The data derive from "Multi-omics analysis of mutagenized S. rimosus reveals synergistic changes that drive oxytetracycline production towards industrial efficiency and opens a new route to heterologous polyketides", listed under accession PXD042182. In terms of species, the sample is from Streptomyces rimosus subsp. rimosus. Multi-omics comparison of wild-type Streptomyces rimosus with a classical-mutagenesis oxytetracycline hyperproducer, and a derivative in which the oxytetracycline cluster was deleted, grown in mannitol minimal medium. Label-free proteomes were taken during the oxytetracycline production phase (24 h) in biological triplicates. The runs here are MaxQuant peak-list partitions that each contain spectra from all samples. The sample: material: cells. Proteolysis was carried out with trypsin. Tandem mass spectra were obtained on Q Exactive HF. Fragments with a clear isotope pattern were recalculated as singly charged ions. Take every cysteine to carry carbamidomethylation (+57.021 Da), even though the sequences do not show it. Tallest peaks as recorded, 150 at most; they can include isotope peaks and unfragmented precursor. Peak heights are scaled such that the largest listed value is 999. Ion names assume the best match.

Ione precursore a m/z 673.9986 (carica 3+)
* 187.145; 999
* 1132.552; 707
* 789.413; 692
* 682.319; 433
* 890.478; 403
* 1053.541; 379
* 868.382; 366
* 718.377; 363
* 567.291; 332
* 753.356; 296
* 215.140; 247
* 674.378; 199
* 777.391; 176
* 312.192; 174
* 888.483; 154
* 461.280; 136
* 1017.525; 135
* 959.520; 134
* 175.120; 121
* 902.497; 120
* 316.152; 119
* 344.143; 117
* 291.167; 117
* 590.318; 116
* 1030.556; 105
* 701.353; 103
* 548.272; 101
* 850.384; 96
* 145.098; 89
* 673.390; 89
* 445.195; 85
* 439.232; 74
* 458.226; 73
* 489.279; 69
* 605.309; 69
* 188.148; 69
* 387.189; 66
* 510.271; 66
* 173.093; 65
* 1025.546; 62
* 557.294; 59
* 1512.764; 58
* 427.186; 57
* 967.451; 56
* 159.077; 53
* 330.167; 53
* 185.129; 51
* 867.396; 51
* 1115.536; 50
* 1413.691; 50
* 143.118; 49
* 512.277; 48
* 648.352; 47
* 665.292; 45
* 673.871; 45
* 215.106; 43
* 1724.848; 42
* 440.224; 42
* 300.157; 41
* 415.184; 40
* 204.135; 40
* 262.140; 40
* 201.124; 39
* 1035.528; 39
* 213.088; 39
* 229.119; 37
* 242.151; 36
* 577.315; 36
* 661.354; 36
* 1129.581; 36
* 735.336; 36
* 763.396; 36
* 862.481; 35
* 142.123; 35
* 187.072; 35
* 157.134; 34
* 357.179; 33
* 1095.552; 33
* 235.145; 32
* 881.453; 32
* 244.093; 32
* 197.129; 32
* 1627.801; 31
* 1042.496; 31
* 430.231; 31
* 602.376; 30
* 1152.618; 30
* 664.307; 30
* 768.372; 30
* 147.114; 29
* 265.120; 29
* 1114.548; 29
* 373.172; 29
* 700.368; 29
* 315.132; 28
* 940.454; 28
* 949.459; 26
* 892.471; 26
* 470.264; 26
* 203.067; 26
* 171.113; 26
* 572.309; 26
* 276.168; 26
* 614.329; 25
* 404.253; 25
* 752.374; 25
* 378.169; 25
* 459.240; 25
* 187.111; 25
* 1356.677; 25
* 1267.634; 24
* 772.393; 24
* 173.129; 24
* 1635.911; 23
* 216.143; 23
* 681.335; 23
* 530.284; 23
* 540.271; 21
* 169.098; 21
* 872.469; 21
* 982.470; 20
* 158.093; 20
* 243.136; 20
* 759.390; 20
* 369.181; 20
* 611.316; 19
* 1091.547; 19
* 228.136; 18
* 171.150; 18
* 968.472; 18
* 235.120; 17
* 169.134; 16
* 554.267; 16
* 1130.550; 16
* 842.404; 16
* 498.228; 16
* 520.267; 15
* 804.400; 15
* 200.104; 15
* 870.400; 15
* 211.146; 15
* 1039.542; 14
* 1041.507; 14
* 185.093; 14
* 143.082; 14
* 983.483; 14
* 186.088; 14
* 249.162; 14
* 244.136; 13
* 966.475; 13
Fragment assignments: 175.12: y1, 276.17: y2, 439.23: y3, 510.27: y4, 567.29: y5, 682.32: y6, 753.36: y7, 868.38: y8, 967.45: y9, 173.09: b2, 577.32: b6, 648.35: b7, 777.39: b8, 890.48: b9, 1053.54: b10, 1152.62: b11, 1267.63: b12, 158.09: y1-NH3, 664.31: y6-H2O, 665.29: y6-NH3, 872.47: b9-H2O, 1035.53: b10-H2O, 145.10: a2, 862.48: a9, 1025.55: a10, 242.15: int(AIG), 244.09: int(AN[Deamidated]G), 315.13: int(AN[Deamidated]GA), 378.17: int(YVD)
Leading candidate: TAIGPHAELYVDAN[Deamidated]GAYTR (99%)
Elemental formula: C89H134N24O30
Calculated mass: 2018.9698 Da
Precursor error: +2.1 ppm
Matched intensity: 29%
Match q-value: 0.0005
Taxon: Streptomyces rimosus
Precursor neutral mass: 2018.974 Da